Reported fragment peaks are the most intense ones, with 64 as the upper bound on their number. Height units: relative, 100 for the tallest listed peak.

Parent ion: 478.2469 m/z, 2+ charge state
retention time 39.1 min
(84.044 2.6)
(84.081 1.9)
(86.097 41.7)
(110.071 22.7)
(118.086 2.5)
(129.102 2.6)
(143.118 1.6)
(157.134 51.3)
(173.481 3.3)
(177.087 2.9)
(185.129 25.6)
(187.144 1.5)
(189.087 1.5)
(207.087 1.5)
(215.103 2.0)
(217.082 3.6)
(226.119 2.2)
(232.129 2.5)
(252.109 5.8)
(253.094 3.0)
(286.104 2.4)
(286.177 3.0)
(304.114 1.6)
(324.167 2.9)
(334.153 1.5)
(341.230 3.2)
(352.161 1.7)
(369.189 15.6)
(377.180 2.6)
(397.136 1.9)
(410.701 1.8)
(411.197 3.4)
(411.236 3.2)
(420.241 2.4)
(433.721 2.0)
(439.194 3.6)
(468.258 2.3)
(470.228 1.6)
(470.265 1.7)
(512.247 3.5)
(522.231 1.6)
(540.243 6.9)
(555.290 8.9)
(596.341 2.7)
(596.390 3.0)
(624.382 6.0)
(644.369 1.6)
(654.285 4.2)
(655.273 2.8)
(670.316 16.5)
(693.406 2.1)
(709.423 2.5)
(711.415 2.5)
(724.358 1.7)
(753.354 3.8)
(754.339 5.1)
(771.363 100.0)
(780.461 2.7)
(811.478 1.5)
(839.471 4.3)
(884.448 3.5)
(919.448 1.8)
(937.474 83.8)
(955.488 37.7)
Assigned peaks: 118.086 y_1, 232.129 y_2, 369.189 y_3, 468.258 y_4, 555.290 y_5, 670.316 y_6, 771.363 y_7, 884.448 y_8, 185.129 b_2, 286.177 b_3, 724.358 b_7, 215.103 y_2-NH3, 352.161 y_3-NH3, 226.119 y_4-NH3++, 753.354 y_7-H2O, 754.339 y_7-NH3, 377.180 y_7-H2O++, 433.721 y_8-H2O++, 470.228 b_5-H2O, 410.701 b_8-H2O++, 411.197 b_8-NH3++, 157.134 a_2, 955.488 prec, 189.087 int TD-CO, 217.082 int TD, 252.109 int HN, 286.104 int TDS-H2O, 304.114 int TDS, 324.167 int SVH, 439.194 int DSVH, 86.097 immonium L/I, 110.071 immonium H
Match: ALTDSVHNV, 99%
Modifications: none
Chemical formula: C40H66N12O15
Monoisotopic mass: 954.4771 Da
Share of listed intensity explained: 69%
Bonds covered: 8 of 8
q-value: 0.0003
From protein: Cotranscriptional regulator ARB2A (ARB2A, Q8WUF8)
Position in protein: 318-326
Order not shown by the fragments: none

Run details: The sample originates from Homo sapiens. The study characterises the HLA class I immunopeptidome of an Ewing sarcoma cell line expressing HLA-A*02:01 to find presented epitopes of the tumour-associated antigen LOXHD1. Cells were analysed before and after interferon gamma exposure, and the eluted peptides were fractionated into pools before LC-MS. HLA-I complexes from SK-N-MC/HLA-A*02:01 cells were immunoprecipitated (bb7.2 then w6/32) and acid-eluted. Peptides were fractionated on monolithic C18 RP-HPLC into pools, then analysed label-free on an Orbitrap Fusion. Conditions of this sample: run type: fraction series; strain: SK-N-MC expressing HLA-A*02:01; material: cells; health: Ewing sarcoma; treatment: untreated; extract: HLA class I peptides (bb7.2 immunoprecipitation); fraction: 3. Proteolytic digestion was not part of the sample preparation. For these measurements the instrument was Orbitrap Fusion.